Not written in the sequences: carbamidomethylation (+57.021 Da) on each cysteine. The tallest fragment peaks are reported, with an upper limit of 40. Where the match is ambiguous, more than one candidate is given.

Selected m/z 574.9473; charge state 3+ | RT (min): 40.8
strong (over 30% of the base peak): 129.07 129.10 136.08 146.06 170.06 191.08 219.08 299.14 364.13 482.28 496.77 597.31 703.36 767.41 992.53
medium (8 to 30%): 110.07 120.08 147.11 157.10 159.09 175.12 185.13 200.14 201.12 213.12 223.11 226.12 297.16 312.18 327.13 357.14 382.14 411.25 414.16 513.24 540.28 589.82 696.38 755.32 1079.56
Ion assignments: 175.12 [y1+ +R], 312.18 [y2+ +H], 411.25 [y3+ +V], 482.28 [y4+ +A], 597.31 [y5+ +D], 696.38 [y6+ +V], 767.41 [y7+ +A], 992.53 [y9+ +PQ], 496.77 [y9++], 1079.56 [y10+ +S], 540.28 [y10++], 589.82 [y11++ +V], 219.08 [b2+ +MS], 382.14 [b3+ +Y], 364.13 [b3-H2O+], 191.08 [a2+], 226.12 [internal PQ], 297.16 [internal PQA], 299.14 [internal YY-CO], 327.13 [internal YY], 414.16 [internal SYY], 513.24 [internal SYYV], 110.07 [imm H], 136.08 [imm Y]
Candidate sequences:
#1 MSYYVSPQAVDAVHR - secure
PTMs: none; Formula: C76H115N21O23S; Calculated mass: 1721.8195 Da; Precursor error: +0.3 ppm; Intensity explained: 67%; Bonds covered: 12 of 14; Residues the ladder does not order: M1-S2, P7-Q8

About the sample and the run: Biological source: Homo sapiens. Precursor fragmentation: HCD.